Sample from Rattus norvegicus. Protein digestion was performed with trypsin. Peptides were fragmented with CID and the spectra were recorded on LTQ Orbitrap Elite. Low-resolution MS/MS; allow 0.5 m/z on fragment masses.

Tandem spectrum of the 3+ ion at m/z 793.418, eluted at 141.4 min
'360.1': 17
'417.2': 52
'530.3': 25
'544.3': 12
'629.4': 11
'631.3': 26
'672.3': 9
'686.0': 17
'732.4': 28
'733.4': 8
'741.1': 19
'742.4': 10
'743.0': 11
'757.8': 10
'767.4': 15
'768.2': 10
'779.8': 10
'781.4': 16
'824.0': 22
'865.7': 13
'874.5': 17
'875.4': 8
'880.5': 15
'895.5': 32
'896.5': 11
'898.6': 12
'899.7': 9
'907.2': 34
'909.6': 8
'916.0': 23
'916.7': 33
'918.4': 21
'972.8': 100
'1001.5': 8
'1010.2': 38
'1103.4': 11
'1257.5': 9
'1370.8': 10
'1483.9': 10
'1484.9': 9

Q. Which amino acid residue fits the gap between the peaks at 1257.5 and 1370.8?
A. gap=113.3; residue=leucine or isoleucine (L/I); residue mass=113.1

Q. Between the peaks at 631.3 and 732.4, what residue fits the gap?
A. A difference of 101.1 is observed; it matches threonine (T), residue mass 101.0.

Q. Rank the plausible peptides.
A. LSEDVGALIQC[+57.0215]ALLYTTIGGQR, 0.99

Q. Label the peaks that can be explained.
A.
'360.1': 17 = y3
'417.2': 52 = y4
'530.3': 25 = y5
'544.3': 12 = b5
'629.4': 11 = b12²⁺
'631.3': 26 = y6
'672.3': 9 = b7
'686.0': 17 = b13²⁺
'732.4': 28 = y7
'733.4': 8 = ?
'741.1': 19 = y13²⁺
'742.4': 10 = ?
'743.0': 11 = ?
'757.8': 10 = ?
'767.4': 15 = b8-H2O
'768.2': 10 = b8-H2O M+1
'779.8': 10 = ?
'781.4': 16 = ?
'824.0': 22 = b15²⁺
'865.7': 13 = b16-H2O²⁺
'874.5': 17 = b16²⁺
'875.4': 8 = ?
'880.5': 15 = b9-H2O or y16-H2O²⁺
'895.5': 32 = y8
'896.5': 11 = y8 M+1
'898.6': 12 = ?
'899.7': 9 = ?
'907.2': 34 = ?
'909.6': 8 = ?
'916.0': 23 = b17-H2O²⁺
'916.7': 33 = ?
'918.4': 21 = y17²⁺
'972.8': 100 = b18-H2O²⁺
'1001.5': 8 = b19-H2O²⁺ or b19-NH3²⁺
'1010.2': 38 = b19²⁺
'1103.4': 11 = ?
'1257.5': 9 = b12
'1370.8': 10 = b13
'1483.9': 10 = ?
'1484.9': 9 = ?

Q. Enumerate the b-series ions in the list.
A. b5, b7, b12, b13, b15, b16 and b19.

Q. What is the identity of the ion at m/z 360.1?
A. The peak at m/z 360.1 is assigned to y3, which represents the last 3 residues (GQR), charge 1+.

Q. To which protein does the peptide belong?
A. SEC24 homolog D, COPII coat complex component (ENSRNOG00000070921, A0A8I6AII2), residues 757 to 778 (shared; other genes: 2).